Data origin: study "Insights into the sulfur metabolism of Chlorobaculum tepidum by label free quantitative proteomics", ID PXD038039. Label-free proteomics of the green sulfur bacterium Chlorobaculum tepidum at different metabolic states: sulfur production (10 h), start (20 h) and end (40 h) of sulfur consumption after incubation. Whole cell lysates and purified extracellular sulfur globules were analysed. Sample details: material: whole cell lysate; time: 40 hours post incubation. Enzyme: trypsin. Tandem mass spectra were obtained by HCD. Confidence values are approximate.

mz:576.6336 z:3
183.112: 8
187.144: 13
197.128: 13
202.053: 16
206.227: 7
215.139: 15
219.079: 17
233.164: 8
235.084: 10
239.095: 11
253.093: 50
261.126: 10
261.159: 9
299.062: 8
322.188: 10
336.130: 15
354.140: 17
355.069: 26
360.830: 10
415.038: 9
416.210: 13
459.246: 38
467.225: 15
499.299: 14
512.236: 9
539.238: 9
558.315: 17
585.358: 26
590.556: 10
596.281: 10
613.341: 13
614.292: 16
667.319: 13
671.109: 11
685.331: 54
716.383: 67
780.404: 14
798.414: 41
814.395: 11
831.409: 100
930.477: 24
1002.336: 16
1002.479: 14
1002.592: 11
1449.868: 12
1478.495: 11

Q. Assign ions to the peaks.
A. {"y2": 322.188, "y3": 459.246, "y4": 558.315, "y6": 716.383, "y7": 831.409, "y7++": 416.210, "y8": 930.477, "b2": 253.093, "b3": 354.140, "b4": 467.225, "b5": 614.292, "b6": 685.331, "b7": 798.414, "b2-H2O": 235.084, "b3-H2O": 336.130, "b5-H2O": 596.281, "b6-H2O": 667.319, "b7-H2O": 780.404, "internal TI-CO": 187.144, "internal TI-H2O": 197.128, "internal TI": 215.139, "internal IF-CO": 233.164, "internal IF": 261.159}

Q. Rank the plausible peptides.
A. DHTIFALVDGTVHFR (confidence 0.99)

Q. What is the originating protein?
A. Large ribosomal subunit protein bL27 (rpmA, Q8KCB7), residues 56 to 70.

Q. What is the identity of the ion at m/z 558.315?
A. The ion at m/z 558.315 is y4, corresponding to the last 4 residues (VHFR), charge 1+.

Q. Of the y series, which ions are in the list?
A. y2, y3, y4, y6, y7 and y8.